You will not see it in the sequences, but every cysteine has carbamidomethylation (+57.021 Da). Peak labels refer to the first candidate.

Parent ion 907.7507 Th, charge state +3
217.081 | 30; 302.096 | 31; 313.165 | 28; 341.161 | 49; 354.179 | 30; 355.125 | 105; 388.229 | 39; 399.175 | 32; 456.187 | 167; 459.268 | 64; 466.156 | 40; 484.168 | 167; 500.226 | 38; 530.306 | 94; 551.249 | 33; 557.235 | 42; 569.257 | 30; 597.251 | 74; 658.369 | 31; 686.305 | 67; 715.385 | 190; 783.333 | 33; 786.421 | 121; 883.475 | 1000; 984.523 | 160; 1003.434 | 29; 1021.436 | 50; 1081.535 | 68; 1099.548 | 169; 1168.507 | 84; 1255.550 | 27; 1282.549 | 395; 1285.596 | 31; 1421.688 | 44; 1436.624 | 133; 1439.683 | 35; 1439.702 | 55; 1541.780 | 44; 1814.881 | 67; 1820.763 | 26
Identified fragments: 388.23 y4, 459.27 y5 +A, 530.31 y6 +A, 658.37 y7 +Q, 715.39 y8 +G, 786.42 y9 +A, 883.48 y10 +P, 984.52 y11 +T, 1099.55 y12 +D, 1439.70 y15 +PGW, 355.13 b4, 484.17 b5 +E, 597.25 b6 +I, 783.33 b7 +W, 1021.44 b9 +TH, 1168.51 b10 +F, 1282.55 b11 +N, 1436.62 b13 +PG, 1081.54 y12-H2O, 1421.69 y15-H2O, 466.16 b5-H2O, 1003.43 b9-H2O, 1820.76 b16-H2O, 569.26 a6, 217.08 int(DT), 302.10 int(GDE), 341.16 int(PGW), 354.18 int(PAGQ), 399.18 int(HFN), 456.19 int(PGWD), 500.23 int(THFN), 557.24 int(PGWDT)
Shortlist:
1) (pyro)-QAGDEIWTHFNPGWDTPAGQAAAAAR, probability 0.99
Molecular formula: C121H169N35O38
Calculated mass: 2720.2368 Da
Error: -2.4 ppm
Backbone bonds with an ion: 17 of 25
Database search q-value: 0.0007
Order not fixed by the main ion series: Q1-D4, T8-H9, P12-G13, A23-R26

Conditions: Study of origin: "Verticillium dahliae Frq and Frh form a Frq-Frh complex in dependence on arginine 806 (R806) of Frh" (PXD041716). Species: Verticillium dahliae JR2. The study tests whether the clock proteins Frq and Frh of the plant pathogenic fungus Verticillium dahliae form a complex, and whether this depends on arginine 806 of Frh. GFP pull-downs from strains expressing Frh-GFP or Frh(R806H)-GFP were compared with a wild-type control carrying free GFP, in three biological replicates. Recorded for this sample: strain: JR2; material: mycelium; medium: simulated xylem medium; time: 2 days; extract: GFP pull-down eluate. Cleaved with trypsin. Data acquired on Q Exactive HF. Fragments with a clear isotope pattern were recalculated as singly charged ions.